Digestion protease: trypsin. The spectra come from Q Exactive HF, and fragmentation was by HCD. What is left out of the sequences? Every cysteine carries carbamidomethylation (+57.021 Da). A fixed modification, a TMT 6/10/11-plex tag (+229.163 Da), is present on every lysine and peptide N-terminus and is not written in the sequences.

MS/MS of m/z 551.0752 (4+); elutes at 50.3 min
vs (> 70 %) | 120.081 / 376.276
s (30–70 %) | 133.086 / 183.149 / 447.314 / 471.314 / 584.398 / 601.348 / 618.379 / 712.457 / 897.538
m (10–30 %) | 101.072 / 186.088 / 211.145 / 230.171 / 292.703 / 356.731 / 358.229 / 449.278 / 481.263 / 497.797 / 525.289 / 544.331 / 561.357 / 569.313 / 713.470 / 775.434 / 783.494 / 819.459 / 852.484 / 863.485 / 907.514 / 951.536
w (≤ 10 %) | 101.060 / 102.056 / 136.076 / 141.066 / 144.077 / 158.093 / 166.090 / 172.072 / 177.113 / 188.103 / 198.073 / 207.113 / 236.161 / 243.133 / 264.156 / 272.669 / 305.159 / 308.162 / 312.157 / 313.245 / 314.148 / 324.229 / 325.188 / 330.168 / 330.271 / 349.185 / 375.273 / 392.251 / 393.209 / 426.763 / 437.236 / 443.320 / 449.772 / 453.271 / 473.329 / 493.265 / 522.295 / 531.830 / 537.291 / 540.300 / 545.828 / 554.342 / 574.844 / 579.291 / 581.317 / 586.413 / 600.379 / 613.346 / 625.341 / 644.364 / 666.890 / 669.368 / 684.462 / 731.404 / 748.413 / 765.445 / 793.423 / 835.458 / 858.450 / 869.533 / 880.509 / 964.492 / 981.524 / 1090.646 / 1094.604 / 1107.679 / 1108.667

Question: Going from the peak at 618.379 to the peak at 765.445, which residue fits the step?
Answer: Subtraction gives 147.066, which matches the residue mass of phenylalanine (F) (147.068).

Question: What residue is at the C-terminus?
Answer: Lysine, K.

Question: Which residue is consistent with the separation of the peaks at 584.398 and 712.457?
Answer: A residue mass of 128.059, that of glutamine (Q), matches the observed gap of 128.059.

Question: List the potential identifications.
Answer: QLLQANPILESFGNAK
ID confidence: 0.99

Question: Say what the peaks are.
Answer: 101.072 (imm Q); 102.056 (imm E); 120.081 (imm F); 144.077 (internal GN-CO); 158.093 (internal AN-CO); 172.072 (internal GN); 183.149 (internal PI-CO); 186.088 (internal AN); 211.145 (internal PI); 230.171 (intact tag); 243.133 (internal LE); 272.669 (y3-NH3++); 312.157 (internal LES-H2O); 314.148 (internal QAN); 324.229 (internal PIL); 325.188 (internal NPI); 330.168 (internal LES); 358.229 (b1); 376.276 (y1); 443.320 (a2); 447.314 (y2); 453.271 (internal PILE); 471.314 (b2); 540.300 (internal PILES); 544.331 (y3-NH3); 561.357 (y3); 584.398 (b3); 601.348 (y4-NH3); 618.379 (y4); 644.364 (y10-NH3++); 684.462 (a4); 712.457 (b4); 765.445 (y5); 783.494 (b5); 835.458 (y6-NH3); 852.484 (y6); 880.509 (b6-NH3); 897.538 (b6); 964.492 (y7-NH3); 981.524 (y7); 1090.646 (b8-NH3); 1094.604 (y8); 1107.679 (b8)

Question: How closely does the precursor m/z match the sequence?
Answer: The calculated m/z comes out at 551.0728, for an error of +4.3 ppm.